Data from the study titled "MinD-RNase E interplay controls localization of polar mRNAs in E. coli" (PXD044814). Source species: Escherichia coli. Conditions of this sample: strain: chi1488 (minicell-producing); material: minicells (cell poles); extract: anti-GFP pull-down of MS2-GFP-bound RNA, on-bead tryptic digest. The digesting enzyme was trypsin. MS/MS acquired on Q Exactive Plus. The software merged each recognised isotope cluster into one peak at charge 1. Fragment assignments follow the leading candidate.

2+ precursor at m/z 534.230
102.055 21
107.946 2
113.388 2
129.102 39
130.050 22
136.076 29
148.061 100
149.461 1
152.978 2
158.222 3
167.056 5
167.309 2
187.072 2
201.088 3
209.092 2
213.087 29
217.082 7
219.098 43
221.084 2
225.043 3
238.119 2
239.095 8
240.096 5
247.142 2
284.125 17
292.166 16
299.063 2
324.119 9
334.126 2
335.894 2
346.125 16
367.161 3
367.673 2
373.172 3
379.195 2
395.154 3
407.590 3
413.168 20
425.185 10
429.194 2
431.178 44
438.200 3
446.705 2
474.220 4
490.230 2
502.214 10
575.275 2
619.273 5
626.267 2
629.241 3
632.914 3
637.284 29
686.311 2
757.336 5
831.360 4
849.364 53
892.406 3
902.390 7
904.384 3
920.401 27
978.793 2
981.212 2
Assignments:
- y1, 148.06
- b7, 849.36
- y4, 431.18
- y2, 219.10
- int. PD, 213.09
- b5, 637.28
- immonium Y, 136.08
- b8, 920.40
- y1-H2O, 130.05
- immonium E, 102.06
- y4-H2O, 413.17
- int. PDA, 284.13
- int. SEE, 346.13
- b2, 292.17
- b7^2, 425.19
- int. SE, 217.08
- b8-H2O, 902.39
- b5-H2O, 619.27
- int. KSEE, 474.22
- b7-H2O, 831.36
- y8, 904.38
- a8, 892.41
- y2-H2O, 201.09
- b3, 379.20
- b4-H2O, 490.23
- b6^2, 367.67
- int. DA, 187.07
- y3, 334.13
Top candidate: YKSEEPDAE - 99%
Mods: none
Elemental formula: C45H66N10O20
Calculated monoisotopic mass: 1066.4455 Da
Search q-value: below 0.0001
Protein: Glutaredoxin 4 (grxD, P0AC71)
Species: Escherichia coli
Neutral mass: 1066.445 Da
Stretches of unproven order: none